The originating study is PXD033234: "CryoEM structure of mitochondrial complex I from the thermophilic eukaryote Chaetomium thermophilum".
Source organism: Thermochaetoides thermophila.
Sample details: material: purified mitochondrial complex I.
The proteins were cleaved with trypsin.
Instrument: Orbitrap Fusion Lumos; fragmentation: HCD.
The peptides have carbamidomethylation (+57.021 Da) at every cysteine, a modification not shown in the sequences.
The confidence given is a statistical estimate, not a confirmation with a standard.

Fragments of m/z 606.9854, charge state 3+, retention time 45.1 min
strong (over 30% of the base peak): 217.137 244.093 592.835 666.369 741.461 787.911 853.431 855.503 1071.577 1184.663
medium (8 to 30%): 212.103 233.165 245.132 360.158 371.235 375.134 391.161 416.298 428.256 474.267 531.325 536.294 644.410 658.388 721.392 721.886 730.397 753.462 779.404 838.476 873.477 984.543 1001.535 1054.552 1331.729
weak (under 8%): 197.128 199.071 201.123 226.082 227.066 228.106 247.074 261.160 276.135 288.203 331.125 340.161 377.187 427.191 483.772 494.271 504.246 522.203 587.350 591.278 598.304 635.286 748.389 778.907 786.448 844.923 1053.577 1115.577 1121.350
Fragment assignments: 288.203 y2 +IR | 416.298 y3 +K | 531.325 y4 +D | 644.410 y5 +L | 741.461 y6 +P | 371.235 y6^2+ | 855.503 y7 +N | 428.256 y7^2+ | 984.543 y8 +E | 1071.577 y9 +S | 536.294 y9^2+ | 1184.663 y10 +L | 592.835 y10^2+ | 1331.729 y11 +F | 666.369 y11^2+ | 730.397 y12^2+ +Q | 787.911 y13^2+ +D | 853.431 y14^2+ +M | 245.132 b2 +LM | 360.158 b3 +D | 635.286 b5 +QF | 838.476 y7-17 | 483.772 y8-18^2+ | 1053.577 y9-18 | 1054.552 y9-17 | 721.392 y12-18^2+ | 721.886 y12-17^2+ | 778.907 y13-18^2+ | 779.404 y13-17^2+ | 844.923 y14-17^2+ | 217.137 a2 | 201.123 internal LS | 212.103 internal NP | 233.165 internal FL-28 | 244.093 internal DQ | 247.074 internal MD | 261.160 internal FL | 276.135 internal QF | 331.125 internal SEN | 375.134 internal MDQ | 391.161 internal DQF | 504.246 internal DQFL | 522.203 internal MDQF
Ranking:
* LMDQFLSENPLDKIR, very high
Formula: C80H131N21O25S; Theoretical neutral mass: 1817.9346 Da; Precursor error: -0.1 ppm; Explained intensity: 88%; Cleavages seen: 13 of 14; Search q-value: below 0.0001; Neutral mass: 1817.934 Da; Order not fixed by the main ion series: I14-R15